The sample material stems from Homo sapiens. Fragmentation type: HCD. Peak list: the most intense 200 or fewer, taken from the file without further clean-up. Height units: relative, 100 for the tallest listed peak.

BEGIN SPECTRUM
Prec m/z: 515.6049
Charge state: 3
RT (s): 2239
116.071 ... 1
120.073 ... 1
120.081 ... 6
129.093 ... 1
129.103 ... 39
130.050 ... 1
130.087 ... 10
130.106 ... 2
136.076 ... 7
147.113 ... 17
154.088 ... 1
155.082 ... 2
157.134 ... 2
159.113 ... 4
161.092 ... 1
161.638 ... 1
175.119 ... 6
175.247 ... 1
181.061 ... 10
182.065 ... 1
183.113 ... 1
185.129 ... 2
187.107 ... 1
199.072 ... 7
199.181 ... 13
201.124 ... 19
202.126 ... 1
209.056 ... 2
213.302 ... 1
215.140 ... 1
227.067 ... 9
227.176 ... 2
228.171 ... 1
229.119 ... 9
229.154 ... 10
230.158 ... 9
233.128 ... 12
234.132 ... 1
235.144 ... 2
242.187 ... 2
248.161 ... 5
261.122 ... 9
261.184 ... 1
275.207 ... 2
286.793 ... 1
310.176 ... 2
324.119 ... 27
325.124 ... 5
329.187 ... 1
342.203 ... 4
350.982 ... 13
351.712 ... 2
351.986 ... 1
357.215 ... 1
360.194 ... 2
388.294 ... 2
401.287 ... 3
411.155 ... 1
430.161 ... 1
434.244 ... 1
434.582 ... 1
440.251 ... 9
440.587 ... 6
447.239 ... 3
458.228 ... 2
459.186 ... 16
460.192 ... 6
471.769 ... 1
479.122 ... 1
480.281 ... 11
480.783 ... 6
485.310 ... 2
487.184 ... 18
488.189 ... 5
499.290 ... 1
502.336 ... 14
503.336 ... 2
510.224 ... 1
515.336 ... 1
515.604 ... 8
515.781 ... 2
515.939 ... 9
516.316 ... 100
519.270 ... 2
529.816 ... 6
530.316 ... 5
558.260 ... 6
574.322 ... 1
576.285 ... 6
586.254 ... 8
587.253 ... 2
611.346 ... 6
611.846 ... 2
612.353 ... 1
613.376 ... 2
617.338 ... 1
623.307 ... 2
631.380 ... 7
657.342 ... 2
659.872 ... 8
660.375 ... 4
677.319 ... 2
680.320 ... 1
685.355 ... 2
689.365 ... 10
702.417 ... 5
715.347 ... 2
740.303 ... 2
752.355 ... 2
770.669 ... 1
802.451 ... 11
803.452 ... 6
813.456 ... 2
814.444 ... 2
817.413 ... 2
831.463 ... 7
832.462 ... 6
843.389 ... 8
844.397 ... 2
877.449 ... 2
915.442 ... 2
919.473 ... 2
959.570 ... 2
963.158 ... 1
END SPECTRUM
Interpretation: (-17.03)-QDPYVKEAENLKK
How sure: high
Mods: cyclisation to pyroglutamate on the N-terminus
Mass error: +3.0 ppm
Explained intensity: 49%
Backbone bonds with an ion: 11 of 12
Protein match: Interferon gamma (IFNG, P01579)
Residues: 24-36
Neutral mass: 1543.793 Da
What each peak is: 147.11 y1, 275.21 y2, 388.29 y3, 502.34 y4, 631.38 y5, 702.42 y6, 351.71 y6^2+, 831.46 y7, 480.28 y8^2+, 529.82 y9^2+, 611.35 y10^2+, 659.87 y11^2+, 440.25 y11^3+, 227.07 b2, 324.12 b3, 487.18 b4, 586.25 b5, 843.39 b7, 129.10 y1-18, 130.09 y1-17, 485.31 y4-17, 813.46 y7-18, 471.77 y8-17^2+, 209.06 b2-18, 199.07 a2, 459.19 a4, 558.26 a5, 515.60 prec^3+, 357.22 int(VKE), 360.19 int(PYV), 458.23 int(KEAE), 136.08 immonium Y, 130.11 y1-18 iso1, 325.12 b3 iso1, 440.59 y11^3+ iso1, 460.19 a4 iso1, 480.78 y8^2+ iso1, 488.19 b4 iso1, 503.34 y4 iso1, 515.94 prec^3+ iso1, 530.32 y9^2+ iso1, 587.25 b5 iso1, 611.85 y10^2+ iso1, 612.35 y10^2+ iso2, 660.38 y11^2+ iso1, 832.46 y7 iso1, 844.40 b7 iso1